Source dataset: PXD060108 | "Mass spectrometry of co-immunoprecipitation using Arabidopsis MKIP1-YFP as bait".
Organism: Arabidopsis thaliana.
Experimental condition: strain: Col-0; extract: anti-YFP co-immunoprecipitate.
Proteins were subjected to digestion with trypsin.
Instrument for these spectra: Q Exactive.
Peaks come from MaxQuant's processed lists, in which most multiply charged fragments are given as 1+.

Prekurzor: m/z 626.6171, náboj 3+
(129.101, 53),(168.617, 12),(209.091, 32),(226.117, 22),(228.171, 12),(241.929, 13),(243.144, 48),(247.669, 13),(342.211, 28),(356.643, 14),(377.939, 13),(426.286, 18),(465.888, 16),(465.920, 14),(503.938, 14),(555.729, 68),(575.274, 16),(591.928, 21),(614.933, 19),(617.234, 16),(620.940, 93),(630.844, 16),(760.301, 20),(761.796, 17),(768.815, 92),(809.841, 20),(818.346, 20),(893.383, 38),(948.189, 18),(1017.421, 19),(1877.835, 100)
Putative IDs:
  NKVEENGDVSHDNGNHI (possible, 60%)
  something unlisted (possible, 40%)
Annotation: b2-NH3 at 226.12 | internal KV at 228.17 | b2 at 243.14 | b3 at 342.21 | precursor-NH3+++ at 620.94 | y14-NH3++ at 760.30 | y14++ at 768.82 | y15-NH3++ at 809.84 | y15++ at 818.35 | y8 at 893.38 | precursor at 1877.84